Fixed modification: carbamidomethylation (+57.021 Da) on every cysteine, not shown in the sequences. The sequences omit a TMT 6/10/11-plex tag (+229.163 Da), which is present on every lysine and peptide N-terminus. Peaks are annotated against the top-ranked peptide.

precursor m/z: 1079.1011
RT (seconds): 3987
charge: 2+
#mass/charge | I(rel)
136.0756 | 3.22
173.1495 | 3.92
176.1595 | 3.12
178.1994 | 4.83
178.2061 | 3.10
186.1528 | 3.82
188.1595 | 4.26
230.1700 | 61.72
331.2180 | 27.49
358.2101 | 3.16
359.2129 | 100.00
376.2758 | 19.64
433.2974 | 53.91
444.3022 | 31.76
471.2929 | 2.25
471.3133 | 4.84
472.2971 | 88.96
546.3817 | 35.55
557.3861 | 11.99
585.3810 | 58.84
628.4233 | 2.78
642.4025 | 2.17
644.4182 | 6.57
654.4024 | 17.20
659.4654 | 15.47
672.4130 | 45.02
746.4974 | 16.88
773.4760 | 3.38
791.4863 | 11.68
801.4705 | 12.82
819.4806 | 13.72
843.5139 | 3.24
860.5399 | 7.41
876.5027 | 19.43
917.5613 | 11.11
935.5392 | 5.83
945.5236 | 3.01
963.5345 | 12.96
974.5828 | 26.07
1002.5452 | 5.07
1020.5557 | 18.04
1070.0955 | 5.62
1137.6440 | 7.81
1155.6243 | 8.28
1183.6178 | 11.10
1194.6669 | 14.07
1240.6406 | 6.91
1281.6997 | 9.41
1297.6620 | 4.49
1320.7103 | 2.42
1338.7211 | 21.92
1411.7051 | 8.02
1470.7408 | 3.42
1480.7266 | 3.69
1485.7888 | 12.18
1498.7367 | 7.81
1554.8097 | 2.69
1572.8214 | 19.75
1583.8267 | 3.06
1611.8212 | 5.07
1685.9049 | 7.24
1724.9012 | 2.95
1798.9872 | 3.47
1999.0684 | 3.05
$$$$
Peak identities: 376.2758: y1 +K | 433.2974: y2 +G | 546.3817: y3 +L | 659.4654: y4 +L | 746.4974: y5 +S | 860.5399: y6 +N | 917.5613: y7 +G | 974.5828: y8 +G | 1137.6440: y9 +Y | 1194.6669: y10 +G | 1281.6997: y11 +S | 1338.7211: y12 +G | 1485.7888: y13 +F | 1572.8214: y14 +S | 1685.9049: y15 +I | 1798.9872: y16 +I | 359.2129: b1 +E | 472.2971: b2 +I | 585.3810: b3 +I | 672.4130: b4 +S | 819.4806: b5 +F | 876.5027: b6 +G | 963.5345: b7 +S | 1020.5557: b8 +G | 1183.6178: b9 +Y | 1240.6406: b10 +G | 1297.6620: b11 +G | 1411.7051: b12 +N | 1498.7367: b13 +S | 1611.8212: b14 +L | 1724.9012: b15 +L | 843.5139: y6-NH3 | 1320.7103: y12-H2O | 1554.8097: y14-H2O | 654.4024: b4-H2O | 801.4705: b5-H2O | 945.5236: b7-H2O | 1002.5452: b8-H2O | 1480.7266: b13-H2O | 331.2180: a1 | 444.3022: a2 | 557.3861: a3 | 644.4182: a4 | 791.4863: a5 | 935.5392: a7 | 1155.6243: a9 | 1470.7408: a13 | 1583.8267: a14 | 1070.0955: prec-H2O++ | 136.0756: imm(Y) | 230.1700: whole tag
Shortlist:
1. EIISFGSGYGGNSLLGK 99%
Formula: C92[13C]8H159N21[15N]2O29
Calculated mass: 2156.1883 Da
Explained intensity: 95%
Bond coverage: 16 of 16
Protein: Phosphoenolpyruvate carboxykinase, cytosolic [GTP] (Pck1, Q9Z2V4)
Taxon: Mus musculus
Observed mass: 2156.188 Da

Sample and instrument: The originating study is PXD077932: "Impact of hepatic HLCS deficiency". The sample is from Mus musculus. Conditions of this sample: run type: fraction series; material: liver; genotype: Hlcs floxed; time: 24 h fasted; tmt mix: eGFP-injected control and iCre-injected Hlcs liver knockout; fraction: 11. For digestion, trypsin was used. Which instrument and fragmentation? Orbitrap Fusion Lumos and HCD.